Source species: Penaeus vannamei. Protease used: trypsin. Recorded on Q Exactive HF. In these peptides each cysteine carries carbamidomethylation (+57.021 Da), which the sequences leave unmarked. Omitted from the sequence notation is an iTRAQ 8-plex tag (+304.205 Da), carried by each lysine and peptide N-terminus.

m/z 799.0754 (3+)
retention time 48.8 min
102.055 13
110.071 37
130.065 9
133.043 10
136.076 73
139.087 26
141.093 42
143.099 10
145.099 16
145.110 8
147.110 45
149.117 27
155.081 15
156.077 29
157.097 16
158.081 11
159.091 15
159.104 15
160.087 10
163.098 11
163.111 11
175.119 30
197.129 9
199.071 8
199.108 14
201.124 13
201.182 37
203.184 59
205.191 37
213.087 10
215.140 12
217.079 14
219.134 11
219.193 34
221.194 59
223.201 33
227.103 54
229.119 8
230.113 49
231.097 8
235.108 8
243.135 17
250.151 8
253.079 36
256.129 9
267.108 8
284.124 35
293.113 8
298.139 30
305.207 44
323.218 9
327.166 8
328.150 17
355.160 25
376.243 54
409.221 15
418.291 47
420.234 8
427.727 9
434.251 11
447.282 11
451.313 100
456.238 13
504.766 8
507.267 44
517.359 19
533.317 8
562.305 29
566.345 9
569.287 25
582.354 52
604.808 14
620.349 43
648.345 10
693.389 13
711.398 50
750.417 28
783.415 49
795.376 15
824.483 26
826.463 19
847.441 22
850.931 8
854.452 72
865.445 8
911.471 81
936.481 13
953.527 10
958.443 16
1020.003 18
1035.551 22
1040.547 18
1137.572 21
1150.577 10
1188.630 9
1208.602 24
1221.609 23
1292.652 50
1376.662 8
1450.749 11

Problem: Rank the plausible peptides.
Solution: SDIYAGPEAFSEIEMK
Match probability: 99%

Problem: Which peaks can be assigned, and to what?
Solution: 102.055 = imm E | 136.076 = imm Y | 284.124 = int GPE | 298.139 = int PEA | 355.160 = int AGPE | 451.313 = y1 | 507.267 = b2 | 582.354 = y2 | 620.349 = b3 | 693.389 = y3-H2O | 711.398 = y3 | 783.415 = b4 | 824.483 = y4 | 854.452 = b5 | 911.471 = b6 | 936.481 = y14-NH3^2 | 953.527 = y5 | 1040.547 = y6 | 1137.572 = b8 | 1208.602 = b9

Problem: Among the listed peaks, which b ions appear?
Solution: b2, b3, b4, b5, b6, b8 and b9.

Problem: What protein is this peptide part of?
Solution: Carboxypeptidase B (Q20AS8), residues 147 to 162; it is shared, with other genes numbering 1.